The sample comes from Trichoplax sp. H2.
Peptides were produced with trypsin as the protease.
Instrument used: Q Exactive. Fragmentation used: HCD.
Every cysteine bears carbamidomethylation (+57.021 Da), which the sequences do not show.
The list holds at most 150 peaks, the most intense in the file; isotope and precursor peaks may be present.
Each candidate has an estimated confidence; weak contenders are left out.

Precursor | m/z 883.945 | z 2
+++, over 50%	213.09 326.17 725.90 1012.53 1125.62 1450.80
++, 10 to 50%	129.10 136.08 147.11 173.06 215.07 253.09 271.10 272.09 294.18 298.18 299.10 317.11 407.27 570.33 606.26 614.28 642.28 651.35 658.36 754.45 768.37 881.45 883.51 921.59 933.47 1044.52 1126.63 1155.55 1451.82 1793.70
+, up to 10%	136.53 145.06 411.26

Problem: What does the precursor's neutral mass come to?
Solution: Mass (neutral) 1765.875 Da, computed as (m/z − 1.00728) × 2.

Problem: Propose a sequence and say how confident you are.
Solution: GDGSPDIIEEALYLFK, 99%

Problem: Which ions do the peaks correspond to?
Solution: 129.10 = y1-H2O; 136.08 = Imm-Y; 145.06 = a2; 147.11 = y1; 173.06 = b2; 213.09 = internal PD; 294.18 = y2; 299.10 = b4-H2O; 317.11 = b4; 326.17 = internal PDI; 407.27 = y3; 570.33 = y4; 614.28 = a7; 642.28 = b7; 725.90 = y12++; 754.45 = y6; 1012.53 = y8; 1125.62 = y9; 1126.63 = y9 13C; 1450.80 = y12

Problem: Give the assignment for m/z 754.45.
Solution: The m/z 754.45 peak is y6, meaning the last 6 residues (ALYLFK), charge 1+.

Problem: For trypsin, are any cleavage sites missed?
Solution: No, none.